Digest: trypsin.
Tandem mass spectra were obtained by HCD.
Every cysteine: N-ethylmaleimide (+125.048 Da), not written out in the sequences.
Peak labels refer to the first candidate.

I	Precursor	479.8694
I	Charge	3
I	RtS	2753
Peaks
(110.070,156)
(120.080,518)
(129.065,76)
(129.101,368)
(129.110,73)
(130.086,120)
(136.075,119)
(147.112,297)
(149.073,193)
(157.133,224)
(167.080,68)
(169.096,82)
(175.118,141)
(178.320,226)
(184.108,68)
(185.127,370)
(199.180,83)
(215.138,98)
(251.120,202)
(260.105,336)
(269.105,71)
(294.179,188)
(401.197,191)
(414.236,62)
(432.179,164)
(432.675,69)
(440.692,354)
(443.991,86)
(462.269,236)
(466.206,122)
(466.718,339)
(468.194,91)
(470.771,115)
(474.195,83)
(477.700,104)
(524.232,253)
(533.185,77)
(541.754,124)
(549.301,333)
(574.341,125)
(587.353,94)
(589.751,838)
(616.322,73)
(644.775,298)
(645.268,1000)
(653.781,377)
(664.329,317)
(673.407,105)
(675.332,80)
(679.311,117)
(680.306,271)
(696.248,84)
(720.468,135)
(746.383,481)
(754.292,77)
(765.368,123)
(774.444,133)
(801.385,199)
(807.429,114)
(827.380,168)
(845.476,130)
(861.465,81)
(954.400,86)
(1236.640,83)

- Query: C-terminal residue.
  Lysine (K)

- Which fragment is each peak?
  147.112 = y1 +K, 294.179 = y2 +F, 462.269 = y4 +PA, 549.301 = y5 +S, 664.329 = y6 +N[Deamidated], 801.385 = y7 +H, 401.197 = y7^2, 466.718 = y8^2 +M, 524.232 = y9^2 +D, 589.751 = y10^2 +M, 653.781 = y11^2 +Q, 260.105 = b2 +MQ, 129.101 = y1-H2O, 130.086 = y1-NH3, 644.775 = y11-H2O^2, 645.268 = y11-NH3^2, 474.195 = parent-NH3^3, 169.096 = int(PA), 269.105 = int(MH), 110.070 = immonium H, 120.080 = immonium F

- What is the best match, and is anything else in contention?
  MQMDMHN[Deamidated]SPAFK
Certainty: very strong

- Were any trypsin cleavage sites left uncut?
  Missed sites: 0.

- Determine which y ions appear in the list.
  y1, y2, y4, y5, y6, y7, y8, y9, y10 and y11.

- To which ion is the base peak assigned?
  m/z 645.268 is due to y11-NH3^2, that is, the last 11 residues (QMDMHNSPAFK), charge 2+ after loss of ammonia.

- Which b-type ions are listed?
  b2.